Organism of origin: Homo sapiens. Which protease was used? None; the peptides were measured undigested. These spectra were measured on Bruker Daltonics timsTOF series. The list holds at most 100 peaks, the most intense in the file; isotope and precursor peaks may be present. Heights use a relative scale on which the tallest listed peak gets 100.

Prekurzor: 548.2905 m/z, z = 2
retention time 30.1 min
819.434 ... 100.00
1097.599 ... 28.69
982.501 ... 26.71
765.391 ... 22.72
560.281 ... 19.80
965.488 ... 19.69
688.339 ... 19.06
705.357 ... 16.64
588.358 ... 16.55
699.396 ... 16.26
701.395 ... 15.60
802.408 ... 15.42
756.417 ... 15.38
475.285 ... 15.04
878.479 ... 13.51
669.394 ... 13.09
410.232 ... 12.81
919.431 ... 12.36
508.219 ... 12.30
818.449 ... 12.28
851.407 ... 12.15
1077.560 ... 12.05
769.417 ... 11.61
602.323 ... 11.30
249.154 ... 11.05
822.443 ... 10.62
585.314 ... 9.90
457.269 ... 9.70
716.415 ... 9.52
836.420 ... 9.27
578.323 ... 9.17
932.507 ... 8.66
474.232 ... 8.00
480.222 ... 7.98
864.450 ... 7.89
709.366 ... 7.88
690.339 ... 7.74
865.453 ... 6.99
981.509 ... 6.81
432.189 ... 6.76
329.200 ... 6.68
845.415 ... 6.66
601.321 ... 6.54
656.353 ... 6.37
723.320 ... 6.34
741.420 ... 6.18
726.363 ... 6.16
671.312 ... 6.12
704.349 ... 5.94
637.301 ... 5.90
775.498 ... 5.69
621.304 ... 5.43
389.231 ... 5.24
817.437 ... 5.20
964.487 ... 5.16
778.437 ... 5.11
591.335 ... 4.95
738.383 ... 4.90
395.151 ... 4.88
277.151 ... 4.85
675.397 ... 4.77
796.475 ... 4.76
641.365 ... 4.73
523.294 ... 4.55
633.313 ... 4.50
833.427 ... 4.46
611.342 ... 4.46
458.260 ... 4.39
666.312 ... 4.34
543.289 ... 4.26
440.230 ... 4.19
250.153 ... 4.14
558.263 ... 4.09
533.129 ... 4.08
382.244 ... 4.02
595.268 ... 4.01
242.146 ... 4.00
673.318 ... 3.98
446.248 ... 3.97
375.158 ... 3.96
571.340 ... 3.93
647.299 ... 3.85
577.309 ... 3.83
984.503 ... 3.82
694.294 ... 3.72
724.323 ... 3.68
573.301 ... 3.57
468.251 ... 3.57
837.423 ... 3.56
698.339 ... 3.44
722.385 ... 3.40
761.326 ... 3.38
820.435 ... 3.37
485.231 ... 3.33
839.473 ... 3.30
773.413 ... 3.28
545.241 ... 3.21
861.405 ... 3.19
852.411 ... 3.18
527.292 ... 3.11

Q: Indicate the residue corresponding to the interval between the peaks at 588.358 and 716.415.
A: The two peaks differ by 128.057; this matches glutamine (Q), residue mass 128.059.

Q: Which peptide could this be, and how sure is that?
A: IYCQISKQL, almost certain, 99%

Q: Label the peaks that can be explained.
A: 475.285 = y(4); 588.358 = y(5); 716.415 = y(6); 819.434 = y(7); 410.232 = y(7)++; 982.501 = y(8); 277.151 = b(2); 508.219 = b(4); 621.304 = b(5); 836.420 = b(7); 964.487 = b(8); 242.146 = y(2)-H2O; 457.269 = y(4)-H2O; 458.260 = y(4)-NH3; 571.340 = y(5)-NH3; 699.396 = y(6)-NH3; 802.408 = y(7)-NH3; 965.488 = y(8)-NH3; 690.339 = b(6)-H2O; 474.232 = b(8)-NH3++; 249.154 = a(2); 480.222 = a(4); 432.189 = internal CQIS; 250.153 = a(2) 13C; 820.435 = y(7) 13C; 837.423 = b(7) 13C

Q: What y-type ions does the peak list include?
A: y4, y5, y6, y7 and y8.

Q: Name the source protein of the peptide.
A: Unconventional myosin-VIIa (MYO7A, Q13402), residues 1171 to 1179.